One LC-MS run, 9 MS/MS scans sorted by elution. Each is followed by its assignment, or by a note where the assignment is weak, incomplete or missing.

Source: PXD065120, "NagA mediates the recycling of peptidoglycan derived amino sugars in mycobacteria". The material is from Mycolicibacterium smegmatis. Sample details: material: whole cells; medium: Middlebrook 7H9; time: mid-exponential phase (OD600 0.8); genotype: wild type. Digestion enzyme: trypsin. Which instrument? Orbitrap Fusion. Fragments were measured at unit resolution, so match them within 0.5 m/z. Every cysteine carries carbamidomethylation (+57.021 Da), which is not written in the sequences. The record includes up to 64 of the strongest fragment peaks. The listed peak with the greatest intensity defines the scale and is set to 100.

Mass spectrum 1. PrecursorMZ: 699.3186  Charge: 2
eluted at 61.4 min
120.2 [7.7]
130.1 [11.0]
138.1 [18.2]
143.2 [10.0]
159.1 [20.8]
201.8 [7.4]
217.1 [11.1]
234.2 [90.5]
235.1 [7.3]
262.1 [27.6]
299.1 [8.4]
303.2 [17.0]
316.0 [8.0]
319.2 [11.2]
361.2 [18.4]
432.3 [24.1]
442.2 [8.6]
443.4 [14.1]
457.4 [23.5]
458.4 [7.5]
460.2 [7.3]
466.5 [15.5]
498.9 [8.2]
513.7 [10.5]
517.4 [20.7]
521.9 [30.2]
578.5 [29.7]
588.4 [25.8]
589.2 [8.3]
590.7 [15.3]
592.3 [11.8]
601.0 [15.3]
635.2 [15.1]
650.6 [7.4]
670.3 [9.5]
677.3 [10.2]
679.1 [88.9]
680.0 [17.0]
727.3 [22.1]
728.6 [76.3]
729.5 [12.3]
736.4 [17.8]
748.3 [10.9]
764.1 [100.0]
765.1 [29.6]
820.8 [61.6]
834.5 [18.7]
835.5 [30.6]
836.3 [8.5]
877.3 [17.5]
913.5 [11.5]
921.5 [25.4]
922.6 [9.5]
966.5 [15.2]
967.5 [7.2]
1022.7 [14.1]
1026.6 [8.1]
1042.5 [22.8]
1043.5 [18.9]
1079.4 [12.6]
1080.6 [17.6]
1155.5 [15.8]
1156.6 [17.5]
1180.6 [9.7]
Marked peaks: immonium F at 120.2, a2+ at 143.2, y3+ at 361.2, b4+ at 432.3, y4-NH3+ at 443.4, y4+ at 460.2, y5+ at 517.4, b6+ at 650.6, y6+ at 677.3, y7+ at 748.3, y8+ at 835.5, y8+ isotope at 836.3, b9-NH3+ at 921.5, b9-NH3+ isotope at 922.6, y9+ at 966.5, y9+ isotope at 967.5
Peptide: GLNFMSACGVADR, 0.90
Calculated monoisotopic mass: 1396.6228 Da; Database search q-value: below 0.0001; Protein: Phospho-2-dehydro-3-deoxyheptonate aldolase AroG (aroG, A0R033); Order taken from the database: G1-F4, A11-R13

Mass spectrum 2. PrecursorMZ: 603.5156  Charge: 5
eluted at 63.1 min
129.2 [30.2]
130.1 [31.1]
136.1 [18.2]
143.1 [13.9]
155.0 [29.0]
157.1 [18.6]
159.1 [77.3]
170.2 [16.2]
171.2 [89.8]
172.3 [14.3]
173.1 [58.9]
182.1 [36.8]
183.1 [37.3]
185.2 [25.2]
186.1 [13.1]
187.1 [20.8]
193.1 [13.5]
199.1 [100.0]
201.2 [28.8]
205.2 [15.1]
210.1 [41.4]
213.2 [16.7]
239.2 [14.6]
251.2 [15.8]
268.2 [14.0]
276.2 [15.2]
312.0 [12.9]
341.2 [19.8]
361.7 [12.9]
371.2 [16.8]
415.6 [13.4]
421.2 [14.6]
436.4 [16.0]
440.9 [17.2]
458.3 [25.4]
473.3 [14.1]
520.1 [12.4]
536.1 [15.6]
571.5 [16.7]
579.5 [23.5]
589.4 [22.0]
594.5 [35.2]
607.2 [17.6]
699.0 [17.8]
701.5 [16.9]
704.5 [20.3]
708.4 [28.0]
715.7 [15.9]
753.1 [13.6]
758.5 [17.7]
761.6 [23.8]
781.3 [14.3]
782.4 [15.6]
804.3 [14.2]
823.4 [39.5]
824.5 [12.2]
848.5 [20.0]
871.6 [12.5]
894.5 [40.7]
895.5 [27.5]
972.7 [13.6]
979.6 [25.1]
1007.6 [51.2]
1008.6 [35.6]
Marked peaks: y1-H2O+ at 157.1, immonium W at 159.1, a2+ at 171.2, b2+ at 199.1, b3-H2O+ at 268.2, y8++ at 436.4, y4+ at 458.3, y6+ at 701.5, y7+ at 758.5, y8+ or y16++ at 871.6, y9+ at 972.7
Peptide: VVSIADWADDTVHVSTHHATLGKDAVLR, 0.90
Calculated monoisotopic mass: 3012.5417 Da; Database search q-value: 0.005; Protein: FeS assembly protein SufD (MSMEI_3044, I7FLB0); Order taken from the database: S3-A19, K23-D24, A25-R28

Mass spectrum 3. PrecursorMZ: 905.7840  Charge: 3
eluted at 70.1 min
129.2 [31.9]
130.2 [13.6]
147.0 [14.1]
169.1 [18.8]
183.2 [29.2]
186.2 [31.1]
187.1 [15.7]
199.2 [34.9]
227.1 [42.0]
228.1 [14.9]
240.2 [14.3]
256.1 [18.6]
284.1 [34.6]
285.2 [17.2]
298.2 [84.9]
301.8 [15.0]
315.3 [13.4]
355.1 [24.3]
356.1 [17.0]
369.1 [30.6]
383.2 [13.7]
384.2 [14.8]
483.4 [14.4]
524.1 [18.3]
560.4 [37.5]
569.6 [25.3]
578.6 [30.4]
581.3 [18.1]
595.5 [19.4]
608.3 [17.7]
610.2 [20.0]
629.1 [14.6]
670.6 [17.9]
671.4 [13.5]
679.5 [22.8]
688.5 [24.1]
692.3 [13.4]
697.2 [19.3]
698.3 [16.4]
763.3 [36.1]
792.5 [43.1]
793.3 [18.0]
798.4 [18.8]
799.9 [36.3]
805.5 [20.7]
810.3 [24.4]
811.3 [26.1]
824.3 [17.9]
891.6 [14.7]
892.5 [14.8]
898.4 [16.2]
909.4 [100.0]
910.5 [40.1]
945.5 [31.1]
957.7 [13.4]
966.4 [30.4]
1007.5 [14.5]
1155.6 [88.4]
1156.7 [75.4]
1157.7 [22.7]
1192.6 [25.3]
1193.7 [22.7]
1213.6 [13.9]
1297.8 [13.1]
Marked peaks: y1-H2O+ at 129.2, y1+ at 147.0, y2-H2O+ at 315.3, y5+ at 560.4, b7+ at 610.2, y6+ at 688.5, b8+ at 697.2, y7-H2O+ at 798.4, b9+ at 810.3, b10+ at 909.4, b10+ isotope at 910.5, y8+ at 945.5, b11+ at 966.4, y10+ at 1155.6, y10+ isotope at 1156.7, y12+ at 1297.8
Peptide: THGAGDASLVGPEPEAAPIEQQGLGWK, 0.90
Calculated monoisotopic mass: 2714.3300 Da; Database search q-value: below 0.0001; Protein: Catalase-peroxidase 2 (katG2, A0QXX7); Order taken from the database: T1-A7, P12-E15, P18-I19, E20-Q21, G23-W26

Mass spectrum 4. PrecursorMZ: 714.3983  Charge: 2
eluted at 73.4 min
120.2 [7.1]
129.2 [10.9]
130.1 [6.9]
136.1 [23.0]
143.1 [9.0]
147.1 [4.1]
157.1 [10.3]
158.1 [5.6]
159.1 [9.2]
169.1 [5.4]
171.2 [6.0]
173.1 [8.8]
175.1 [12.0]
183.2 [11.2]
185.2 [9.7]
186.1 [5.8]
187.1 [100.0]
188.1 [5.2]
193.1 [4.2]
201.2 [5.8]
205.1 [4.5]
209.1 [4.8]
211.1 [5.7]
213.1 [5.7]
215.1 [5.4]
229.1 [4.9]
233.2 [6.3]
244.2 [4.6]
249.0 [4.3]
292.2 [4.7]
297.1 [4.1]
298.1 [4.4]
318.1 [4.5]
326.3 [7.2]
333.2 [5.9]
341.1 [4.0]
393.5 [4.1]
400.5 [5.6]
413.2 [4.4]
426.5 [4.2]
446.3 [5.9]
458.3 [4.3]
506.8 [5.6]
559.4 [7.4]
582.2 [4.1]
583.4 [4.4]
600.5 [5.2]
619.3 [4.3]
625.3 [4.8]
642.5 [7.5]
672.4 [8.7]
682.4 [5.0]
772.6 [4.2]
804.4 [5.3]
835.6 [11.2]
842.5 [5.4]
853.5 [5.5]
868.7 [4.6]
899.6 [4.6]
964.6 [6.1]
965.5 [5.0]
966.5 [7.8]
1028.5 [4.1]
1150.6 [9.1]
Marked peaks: immonium F at 120.2, a2+ at 157.1, y2-H2O+ at 169.1, b2+ at 185.2, y2+ at 187.1, y4-H2O+ at 297.1, b7+ at 625.3, y7-H2O+ at 672.4, b9-H2O+ at 835.6, b9+ at 853.5, b10+ at 966.5, y10+ at 1028.5
Peptide: LAAGSKPIDLFGAPA, 0.90
Calculated monoisotopic mass: 1426.7820 Da; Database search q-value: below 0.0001; Protein: Large ribosomal subunit protein uL23 (rplW, A0QSD3); Order taken from the database: L1-A2, A3-S5, K6-P7, I8-D9, F11-A13, P14-A15

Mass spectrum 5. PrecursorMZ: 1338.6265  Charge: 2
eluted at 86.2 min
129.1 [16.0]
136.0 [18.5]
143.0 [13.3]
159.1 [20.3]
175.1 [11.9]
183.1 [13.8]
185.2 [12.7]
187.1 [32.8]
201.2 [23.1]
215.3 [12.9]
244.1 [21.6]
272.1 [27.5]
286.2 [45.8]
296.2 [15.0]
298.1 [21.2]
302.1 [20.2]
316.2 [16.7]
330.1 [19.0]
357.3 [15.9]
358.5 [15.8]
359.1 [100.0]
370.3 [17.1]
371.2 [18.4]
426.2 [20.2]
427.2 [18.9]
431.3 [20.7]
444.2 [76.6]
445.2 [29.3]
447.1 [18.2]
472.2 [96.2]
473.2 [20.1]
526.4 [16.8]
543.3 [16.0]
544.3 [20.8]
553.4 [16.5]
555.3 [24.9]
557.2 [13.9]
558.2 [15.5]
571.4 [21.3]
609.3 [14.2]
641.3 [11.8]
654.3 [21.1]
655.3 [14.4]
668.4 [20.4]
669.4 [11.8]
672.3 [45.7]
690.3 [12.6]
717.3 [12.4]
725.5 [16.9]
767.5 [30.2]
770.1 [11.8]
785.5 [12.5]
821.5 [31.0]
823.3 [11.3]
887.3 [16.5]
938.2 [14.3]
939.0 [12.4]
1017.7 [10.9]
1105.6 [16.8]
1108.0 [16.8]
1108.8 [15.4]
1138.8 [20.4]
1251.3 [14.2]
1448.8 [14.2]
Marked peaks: y1-H2O+ at 129.1, immonium Y at 136.0, a2+ at 159.1, b2+ at 187.1, b3+ at 302.1, b4+ at 359.1, a5+ at 444.2, y3+ at 447.1, b5+ at 472.2, b5+ isotope at 473.2, a6+ at 543.3, b6-H2O+ at 553.4, b6+ at 571.4, b7-H2O+ at 654.3, b7+ at 672.3, y5+ at 690.3, b8-H2O+ at 767.5, b8+ at 785.5, y6+ at 821.5, y9+ at 1105.6
Peptide: DADGIVTLTLDDPTGSANVMNEHYK, 0.90
Calculated monoisotopic mass: 2675.2385 Da; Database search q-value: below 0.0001; Protein: 3-hydroxyacyl-CoA dehydrogenase (MSMEG_5720, A0R465); Order taken from the database: D1-A2, T9-S16, A17-V19, N21-E22, H23-K25

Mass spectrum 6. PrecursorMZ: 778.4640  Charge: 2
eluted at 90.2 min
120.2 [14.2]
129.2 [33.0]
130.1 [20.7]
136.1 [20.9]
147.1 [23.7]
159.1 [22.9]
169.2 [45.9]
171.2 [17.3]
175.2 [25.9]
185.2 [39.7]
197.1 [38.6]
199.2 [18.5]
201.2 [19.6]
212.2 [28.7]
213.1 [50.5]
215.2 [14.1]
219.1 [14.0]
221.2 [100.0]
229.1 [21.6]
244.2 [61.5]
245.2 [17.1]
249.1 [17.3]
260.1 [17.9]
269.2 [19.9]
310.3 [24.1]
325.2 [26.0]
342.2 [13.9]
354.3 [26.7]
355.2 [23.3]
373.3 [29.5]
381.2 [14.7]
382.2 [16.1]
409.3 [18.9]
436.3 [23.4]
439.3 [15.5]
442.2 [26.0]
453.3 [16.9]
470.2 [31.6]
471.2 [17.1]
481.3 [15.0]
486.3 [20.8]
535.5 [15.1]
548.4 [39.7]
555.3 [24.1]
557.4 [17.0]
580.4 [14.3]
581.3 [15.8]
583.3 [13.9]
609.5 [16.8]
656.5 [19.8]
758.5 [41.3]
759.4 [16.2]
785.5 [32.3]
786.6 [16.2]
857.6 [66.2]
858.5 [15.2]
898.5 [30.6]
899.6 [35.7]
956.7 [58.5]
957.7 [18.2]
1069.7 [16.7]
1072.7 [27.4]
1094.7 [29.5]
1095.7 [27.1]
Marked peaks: y1-H2O+ at 129.2, y1+ at 147.1, b2-H2O+ at 201.2, b2+ at 219.1, y2+ at 260.1, y3+ or b4+ at 373.3, b5-NH3+ at 470.2, y4+ at 486.3, y10++ at 535.5, b6-NH3+ at 583.3, y7+ at 758.5, y7+ isotope at 759.4, y8+ at 857.6, y8+ isotope at 858.5, y9+ at 956.7, y9+ isotope at 957.7, y10+ at 1069.7
Peptide: FAGPNLVVGNTILLK, 0.99
Calculated monoisotopic mass: 1554.9134 Da; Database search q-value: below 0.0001; Order taken from the database: F1-A2, G3-N5, G9-T11

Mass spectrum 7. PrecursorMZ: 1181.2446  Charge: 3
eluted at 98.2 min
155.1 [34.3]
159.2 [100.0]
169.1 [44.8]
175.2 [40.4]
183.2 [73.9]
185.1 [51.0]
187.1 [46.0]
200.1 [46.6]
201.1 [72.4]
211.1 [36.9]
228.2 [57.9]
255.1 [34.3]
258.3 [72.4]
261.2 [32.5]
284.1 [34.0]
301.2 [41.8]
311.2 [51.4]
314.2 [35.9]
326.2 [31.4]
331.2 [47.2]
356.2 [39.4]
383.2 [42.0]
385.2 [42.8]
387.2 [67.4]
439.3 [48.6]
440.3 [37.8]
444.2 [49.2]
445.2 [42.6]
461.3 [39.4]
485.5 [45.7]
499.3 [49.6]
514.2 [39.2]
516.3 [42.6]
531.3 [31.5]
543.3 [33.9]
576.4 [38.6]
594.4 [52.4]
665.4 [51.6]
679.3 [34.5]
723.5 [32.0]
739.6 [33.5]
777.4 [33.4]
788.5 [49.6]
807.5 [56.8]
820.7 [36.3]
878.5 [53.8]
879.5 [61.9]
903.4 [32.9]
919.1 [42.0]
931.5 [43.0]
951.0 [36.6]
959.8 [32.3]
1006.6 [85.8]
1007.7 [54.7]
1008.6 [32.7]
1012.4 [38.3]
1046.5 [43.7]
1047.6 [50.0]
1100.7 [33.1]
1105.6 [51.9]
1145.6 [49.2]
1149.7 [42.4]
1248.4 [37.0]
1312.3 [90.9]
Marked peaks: y1+ at 175.2, y6+ at 594.4, y7+ at 665.4, y9+ at 807.5, y10+ at 878.5, b10-H2O+ at 931.5, y11+ at 1006.6, y11+ isotope at 1007.7, y12+ at 1105.6
Peptide: AGLSGADVDYLEAHGTGTPLGDPIEVQAAAAAYGAGR, 0.60

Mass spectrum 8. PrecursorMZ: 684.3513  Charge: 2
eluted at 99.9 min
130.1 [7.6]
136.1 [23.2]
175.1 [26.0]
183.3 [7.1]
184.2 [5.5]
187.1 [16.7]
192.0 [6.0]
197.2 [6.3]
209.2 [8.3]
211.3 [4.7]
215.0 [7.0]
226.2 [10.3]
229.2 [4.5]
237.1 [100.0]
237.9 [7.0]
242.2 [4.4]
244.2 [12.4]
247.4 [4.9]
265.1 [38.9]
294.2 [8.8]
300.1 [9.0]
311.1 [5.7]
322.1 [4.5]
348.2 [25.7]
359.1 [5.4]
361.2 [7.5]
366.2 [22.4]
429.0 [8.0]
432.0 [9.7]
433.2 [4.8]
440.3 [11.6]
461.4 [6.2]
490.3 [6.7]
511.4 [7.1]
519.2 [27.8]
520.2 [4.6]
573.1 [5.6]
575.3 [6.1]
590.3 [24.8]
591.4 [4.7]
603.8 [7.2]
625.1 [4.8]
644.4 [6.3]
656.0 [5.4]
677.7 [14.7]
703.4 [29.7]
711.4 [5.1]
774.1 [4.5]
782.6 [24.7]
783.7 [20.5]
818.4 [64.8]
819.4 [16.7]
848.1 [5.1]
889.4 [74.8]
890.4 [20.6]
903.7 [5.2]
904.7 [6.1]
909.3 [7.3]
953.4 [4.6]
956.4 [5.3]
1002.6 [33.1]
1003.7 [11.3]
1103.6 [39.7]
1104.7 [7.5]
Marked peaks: immonium Y at 136.1, y1+ at 175.1, a2+ at 237.1, b2+ at 265.1, b3-H2O+ at 348.2, y2+ at 361.2, b3+ at 366.2, y4+ at 519.2, y4+ isotope at 520.2, y5+ at 590.3, y5+ isotope at 591.4, y6+ at 703.4, y7+ at 818.4, y7+ isotope at 819.4, y8+ at 889.4, y8+ isotope at 890.4, y9+ at 1002.6, y9+ isotope at 1003.7, y10+ at 1103.6, y10+ isotope at 1104.7
Peptide: TYTLADLASAWR, 0.99
Calculated monoisotopic mass: 1366.6881 Da; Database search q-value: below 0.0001; Protein: Short chain dehydrogenase (MSMEG_3619, A0QYD4); Order taken from the database: T1-Y2, S9-A10

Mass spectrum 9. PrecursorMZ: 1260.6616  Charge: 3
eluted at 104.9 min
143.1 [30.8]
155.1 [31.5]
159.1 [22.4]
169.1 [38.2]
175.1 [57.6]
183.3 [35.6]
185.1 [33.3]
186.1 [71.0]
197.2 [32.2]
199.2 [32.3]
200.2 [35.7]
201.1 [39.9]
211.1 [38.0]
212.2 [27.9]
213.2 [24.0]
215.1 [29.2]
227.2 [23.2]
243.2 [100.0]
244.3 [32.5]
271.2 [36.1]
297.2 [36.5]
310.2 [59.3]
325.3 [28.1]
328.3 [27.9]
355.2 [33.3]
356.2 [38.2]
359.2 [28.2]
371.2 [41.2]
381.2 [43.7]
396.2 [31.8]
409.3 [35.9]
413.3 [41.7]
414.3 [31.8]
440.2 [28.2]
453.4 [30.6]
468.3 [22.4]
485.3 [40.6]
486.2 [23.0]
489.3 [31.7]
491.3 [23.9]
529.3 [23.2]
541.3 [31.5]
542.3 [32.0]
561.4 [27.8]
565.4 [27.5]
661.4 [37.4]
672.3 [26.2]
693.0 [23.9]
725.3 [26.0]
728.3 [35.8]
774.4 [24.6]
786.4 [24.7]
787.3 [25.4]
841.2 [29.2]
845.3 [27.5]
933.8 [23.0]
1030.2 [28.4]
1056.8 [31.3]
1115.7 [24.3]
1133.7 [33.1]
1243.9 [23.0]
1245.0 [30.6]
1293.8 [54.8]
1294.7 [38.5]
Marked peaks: b2-NH3+ at 169.1, b2+ at 186.1, y2-H2O+ at 200.2, a3+ at 215.1, b3+ at 243.2, a4+ at 328.3, b4+ at 356.2, y4-NH3+ at 359.2, b5-NH3+ at 468.3, b5+ at 485.3, y5+ at 489.3, y7+ at 661.4, y17++ at 845.3, y26++ at 1293.8
Peptide: NAGIEPLVVVSDVDEDAIIAAHPSAPPDQVVTALASAK, 0.60